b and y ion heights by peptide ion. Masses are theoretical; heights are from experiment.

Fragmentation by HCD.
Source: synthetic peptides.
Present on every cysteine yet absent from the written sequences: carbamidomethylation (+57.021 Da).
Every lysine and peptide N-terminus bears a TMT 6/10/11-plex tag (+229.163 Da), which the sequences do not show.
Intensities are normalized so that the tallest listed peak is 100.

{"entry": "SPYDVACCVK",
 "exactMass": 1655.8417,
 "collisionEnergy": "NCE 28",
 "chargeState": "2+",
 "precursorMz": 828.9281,
 "msms": {"317.202": [100, "b1"], "376.276": [42, "y1"], "475.344": [10, "y2"], "577.318": [8, "b3"], "635.375": [18, "y3"], "670.831": [33, "y9++"], "692.345": [93, "b4"], "791.414": [19, "b5"], "795.405": [30, "y4"], "862.451": [17, "b6"], "866.443": [36, "y5"], "965.511": [67, "y6"], "1022.481": [6, "b7"], "1080.538": [12, "y7"], "1182.512": [6, "b8"], "1243.601": [3, "y8"], "1281.581": [10, "b9"], "1340.654": [59, "y9"]}}

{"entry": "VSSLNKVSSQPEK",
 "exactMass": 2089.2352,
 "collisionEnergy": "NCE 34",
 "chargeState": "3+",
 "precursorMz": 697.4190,
 "msms": {"329.239": [29, "b1"], "376.276": [39, "y1"], "416.271": [6, "b2"], "503.303": [10, "b3"], "505.318": [5, "y2"], "544.347": [43, "b6++"], "593.882": [38, "b7++"], "602.371": [100, "y3"], "616.387": [4, "b4"], "637.398": [26, "b8++"], "680.914": [32, "y8++"], "730.430": [19, "y4"], "737.935": [11, "y9++"], "744.943": [61, "b10++"], "794.477": [6, "y10++"], "817.462": [15, "y5"], "837.993": [7, "y11++"], "857.991": [10, "b12++"], "881.509": [33, "y12++"], "904.494": [28, "y6"], "1003.562": [11, "y7"]}}

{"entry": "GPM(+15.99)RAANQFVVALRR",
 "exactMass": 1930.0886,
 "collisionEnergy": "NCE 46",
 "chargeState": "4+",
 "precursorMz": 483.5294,
 "msms": {"166.114": [1, "y2++"], "175.119": [100, "y1"], "222.656": [3, "y3++"], "258.174": [4, "y4++"], "287.192": [33, "b1"], "307.708": [8, "y5++"], "331.220": [3, "y2"], "344.194": [1, "b4++"], "357.243": [8, "y6++"], "379.713": [1, "b5++"], "384.244": [2, "b2"], "415.231": [5, "b6++"], "430.777": [5, "y7++"], "444.304": [5, "y3"], "467.613": [2, "y12+++"], "472.253": [11, "b7++"], "494.806": [3, "y8++"], "515.341": [15, "y4"], "536.282": [11, "b8++"], "551.828": [7, "y9++"], "586.333": [3, "b14+++"], "587.346": [7, "y10++"], "609.816": [2, "b9++"], "614.410": [14, "y5"], "622.865": [7, "y11++"], "713.478": [5, "y6"], "860.547": [1, "y7"]}}

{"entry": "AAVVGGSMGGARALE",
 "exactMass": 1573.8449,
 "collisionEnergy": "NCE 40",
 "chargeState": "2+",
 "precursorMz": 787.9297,
 "msms": {"148.060": [5, "y1"], "261.145": [4, "y2"], "301.207": [65, "b1"], "372.244": [100, "b2"], "471.313": [70, "b3"], "488.283": [5, "y4"], "559.320": [2, "y5"], "570.381": [28, "b4"], "616.341": [2, "y6"], "622.343": [20, "b12++"], "627.403": [11, "b5"], "657.861": [3, "b13++"], "673.363": [7, "y7"], "684.424": [12, "b6"], "714.403": [4, "b14++"], "771.456": [24, "b7"], "804.403": [6, "y8"], "891.435": [3, "y9"], "902.497": [6, "b8"], "948.457": [6, "y10"], "959.518": [7, "b9"], "1005.478": [29, "y11"], "1016.540": [6, "b10"], "1087.577": [6, "b11"], "1104.547": [24, "y12"], "1203.615": [11, "y13"], "1243.678": [2, "b12"], "1274.652": [15, "y14"]}}

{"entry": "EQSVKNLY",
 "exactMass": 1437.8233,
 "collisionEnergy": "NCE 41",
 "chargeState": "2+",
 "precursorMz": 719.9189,
 "msms": {"182.081": [3, "y1"], "359.213": [67, "b1"], "487.271": [57, "b2"], "515.818": [29, "b5++"], "572.840": [56, "b6++"], "574.303": [100, "b3"], "629.382": [13, "b7++"], "673.372": [56, "b4"], "766.466": [47, "y4"], "865.534": [12, "y5"], "952.567": [18, "y6"], "1080.625": [13, "y7"]}}

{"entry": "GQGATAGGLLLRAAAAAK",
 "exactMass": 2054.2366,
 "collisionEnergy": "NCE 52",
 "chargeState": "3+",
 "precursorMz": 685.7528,
 "msms": {"287.192": [99, "b1"], "376.276": [77, "y1"], "415.250": [56, "b2"], "444.285": [16, "y7++"], "447.313": [46, "y2"], "472.272": [55, "b3"], "518.350": [29, "y3"], "543.309": [54, "b4"], "589.387": [19, "y4"], "644.357": [46, "b5"], "660.424": [15, "y5"], "715.394": [21, "b6"], "731.461": [12, "y6"], "772.415": [32, "b7"], "829.437": [100, "b8"], "887.562": [2, "y7"], "942.521": [29, "b9"], "1055.605": [9, "b10"], "1168.689": [3, "b11"]}}